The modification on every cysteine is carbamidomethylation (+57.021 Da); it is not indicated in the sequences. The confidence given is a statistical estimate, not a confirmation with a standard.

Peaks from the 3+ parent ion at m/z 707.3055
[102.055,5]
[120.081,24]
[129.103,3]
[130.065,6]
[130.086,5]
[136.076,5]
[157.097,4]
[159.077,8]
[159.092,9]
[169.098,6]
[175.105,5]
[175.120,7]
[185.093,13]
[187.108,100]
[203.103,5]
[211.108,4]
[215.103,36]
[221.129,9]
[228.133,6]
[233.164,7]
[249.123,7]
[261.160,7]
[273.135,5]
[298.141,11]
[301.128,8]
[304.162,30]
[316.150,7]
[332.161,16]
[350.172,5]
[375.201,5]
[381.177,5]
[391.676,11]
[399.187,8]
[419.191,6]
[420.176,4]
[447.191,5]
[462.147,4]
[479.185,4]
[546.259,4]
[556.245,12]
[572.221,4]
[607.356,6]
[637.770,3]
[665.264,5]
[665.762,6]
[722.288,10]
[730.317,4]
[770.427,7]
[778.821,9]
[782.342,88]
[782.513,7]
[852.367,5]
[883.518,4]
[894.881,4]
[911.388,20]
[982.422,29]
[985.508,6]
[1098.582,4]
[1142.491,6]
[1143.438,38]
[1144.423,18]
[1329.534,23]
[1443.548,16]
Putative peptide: unidentified
Neutral mass: 2118.895 Da

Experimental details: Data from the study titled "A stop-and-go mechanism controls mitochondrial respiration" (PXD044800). The biological source of the sample is Saccharomyces cerevisiae. Sample conditions: material: mitochondria. Digest: trypsin. Source instrument: Orbitrap Exploris 480.